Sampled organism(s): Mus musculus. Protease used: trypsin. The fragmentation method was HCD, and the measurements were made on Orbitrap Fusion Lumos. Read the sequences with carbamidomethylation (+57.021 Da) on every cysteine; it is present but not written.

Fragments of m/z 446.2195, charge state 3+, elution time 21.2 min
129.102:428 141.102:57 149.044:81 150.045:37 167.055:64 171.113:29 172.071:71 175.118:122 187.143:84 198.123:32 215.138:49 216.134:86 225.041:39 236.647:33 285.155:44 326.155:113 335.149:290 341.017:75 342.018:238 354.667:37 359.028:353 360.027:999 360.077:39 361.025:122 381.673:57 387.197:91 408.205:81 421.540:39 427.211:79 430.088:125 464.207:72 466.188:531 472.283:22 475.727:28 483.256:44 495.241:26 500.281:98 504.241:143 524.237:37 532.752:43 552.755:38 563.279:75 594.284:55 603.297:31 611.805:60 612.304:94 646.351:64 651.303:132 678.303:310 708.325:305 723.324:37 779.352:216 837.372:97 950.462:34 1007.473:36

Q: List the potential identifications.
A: SKGNLEK[+114.0429]MCR
Confidence in the match: very high

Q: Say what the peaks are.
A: 175.118 y1, 198.123 b2-H2O, 216.134 b2, 285.155 internal-GNL, 335.149 y2, 354.667 y4 2+, 387.197 b4, 466.188 y3, 472.283 a5, 475.727 y6 2+, 483.256 b5-NH3, 500.281 b5, 524.237 y7-NH3 2+, 532.752 y7 2+, 612.304 b6-NH3, 708.325 y4, 837.372 y5
Likely interfering peptide: ITDVSSDR (2+), giving 215.138 b2, 464.207 y4, 563.279 y5, 603.297 b6, 678.303 y6, 779.352 y7